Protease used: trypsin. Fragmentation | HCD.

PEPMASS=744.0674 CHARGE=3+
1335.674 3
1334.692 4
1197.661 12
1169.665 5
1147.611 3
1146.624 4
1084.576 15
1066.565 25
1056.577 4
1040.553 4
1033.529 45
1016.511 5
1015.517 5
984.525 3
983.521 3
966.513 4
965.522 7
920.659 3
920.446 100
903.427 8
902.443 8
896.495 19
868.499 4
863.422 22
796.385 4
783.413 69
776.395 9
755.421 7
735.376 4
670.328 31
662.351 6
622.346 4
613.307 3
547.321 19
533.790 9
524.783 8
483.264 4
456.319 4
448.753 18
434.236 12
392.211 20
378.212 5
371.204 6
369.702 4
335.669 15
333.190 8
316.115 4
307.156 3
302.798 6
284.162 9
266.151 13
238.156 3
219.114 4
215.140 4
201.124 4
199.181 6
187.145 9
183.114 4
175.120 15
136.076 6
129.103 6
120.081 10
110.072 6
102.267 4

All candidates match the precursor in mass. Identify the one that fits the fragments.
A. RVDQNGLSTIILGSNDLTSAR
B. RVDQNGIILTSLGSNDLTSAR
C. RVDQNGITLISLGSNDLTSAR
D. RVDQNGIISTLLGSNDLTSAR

D fits best. b and y ions with a match: 19 for A, 20 for B, 17 for C and 23 for D.

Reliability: 99%
Annotation: 920.446 y9, 783.413 b7, 1033.529 y10, 670.328 b6, 1066.565 b10-H2O, 863.422 y8, 392.211 b7^2, 896.495 b8, 547.321 y5, 448.753 b8^2, 335.669 b6^2, 1084.576 b10, 175.120 y1, 434.236 y4, 1197.661 b11, 776.395 y7, 533.790 b10-H2O^2, 187.145 int(TL-CO), 902.443 y9-H2O, 333.190 y3, 903.427 y9-NH3, 755.421 a7, 965.522 b9-H2O, 662.351 y6, 371.204 b3, 1016.511 y10-NH3, 1015.517 y10-H2O, 1169.665 a11, 966.513 b9-NH3, 201.124 int(IS), 1056.577 a10, 1146.624 y11, 215.140 int(TL), 868.499 a8, 183.114 int(IS-H2O), 483.264 b9-H2O^2, 1334.692 y13, 613.307 b5, 307.156 b5^2, 984.525 b9 iso1, 983.521 b9